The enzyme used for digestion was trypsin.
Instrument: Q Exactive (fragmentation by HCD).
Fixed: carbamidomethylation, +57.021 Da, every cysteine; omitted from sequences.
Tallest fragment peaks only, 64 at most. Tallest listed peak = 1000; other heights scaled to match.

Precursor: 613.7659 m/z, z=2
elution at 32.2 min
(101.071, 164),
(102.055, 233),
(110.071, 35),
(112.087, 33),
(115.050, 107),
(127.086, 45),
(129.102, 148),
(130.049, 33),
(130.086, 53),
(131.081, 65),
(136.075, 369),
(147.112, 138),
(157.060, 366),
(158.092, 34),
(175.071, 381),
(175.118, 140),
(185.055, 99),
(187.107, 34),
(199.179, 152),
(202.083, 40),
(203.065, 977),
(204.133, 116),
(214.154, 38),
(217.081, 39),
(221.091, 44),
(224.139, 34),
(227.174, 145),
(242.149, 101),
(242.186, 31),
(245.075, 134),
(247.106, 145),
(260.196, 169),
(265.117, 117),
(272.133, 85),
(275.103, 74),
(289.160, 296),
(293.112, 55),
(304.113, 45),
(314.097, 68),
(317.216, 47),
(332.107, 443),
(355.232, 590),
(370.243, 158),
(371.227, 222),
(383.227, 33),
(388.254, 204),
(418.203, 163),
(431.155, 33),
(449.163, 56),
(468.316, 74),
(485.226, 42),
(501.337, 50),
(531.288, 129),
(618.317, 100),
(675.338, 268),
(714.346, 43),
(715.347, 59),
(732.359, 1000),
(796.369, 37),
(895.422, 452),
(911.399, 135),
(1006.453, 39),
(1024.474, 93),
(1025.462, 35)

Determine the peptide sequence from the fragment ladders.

The 2+ precursor ion, m/z 613.7659, has neutral mass 1225.517 Da.

Reading from the C-terminal end, the y series starts at water plus a proton (19.018):
y1 175.118: +156.100 = R
y2 289.160: +114.042 = N
y3 418.203: +129.043 = E
y4 531.288: +113.085 = L/I
y5 618.317: +87.029 = S
y6 675.338: +57.021 = G
y7 732.359: +57.021 = G
y8 895.422: +163.063 = Y
MH+ exceeds the last y ion by 331.10, corresponding to an unassigned stretch

With a proton (1.007) as the starting point, the b ladder from the N-terminus reads:
b2 203.065: +202.058 = a gap (could be A + M, or D + S, in either order)
b3 332.107: +129.042 = E

The steps fix [202.058]EYGGSLENR, where a mass stands for residues that they leave open. Each L may be isoleucine.

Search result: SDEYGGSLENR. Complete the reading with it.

202.058: SD, 202.059 by calculation
Peptide mass: 1225.521 Da (calculated).

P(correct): 99%
Fragment matches: [(102.055, "E immonium"), (112.087, "R-NH3 immonium"), (115.050, "int GG"), (136.075, "Y immonium"), (158.092, "y1-NH3"), (175.071, "a2"), (175.118, "y1"), (185.055, "b2-H2O"), (202.083, "int GGS"), (203.065, "b2"), (217.081, "int DE-CO"), (221.091, "int YG"), (245.075, "int DE"), (265.117, "int EY-CO"), (272.133, "y2-NH3"), (275.103, "int EY-H2O"), (289.160, "y2"), (293.112, "int EY"), (304.113, "a3"), (314.097, "b3-H2O"), (332.107, "b3"), (418.203, "y3"), (531.288, "y4"), (618.317, "y5"), (675.338, "y6"), (714.346, "y7-H2O"), (732.359, "y7"), (895.422, "y8"), (1006.453, "y9-H2O")]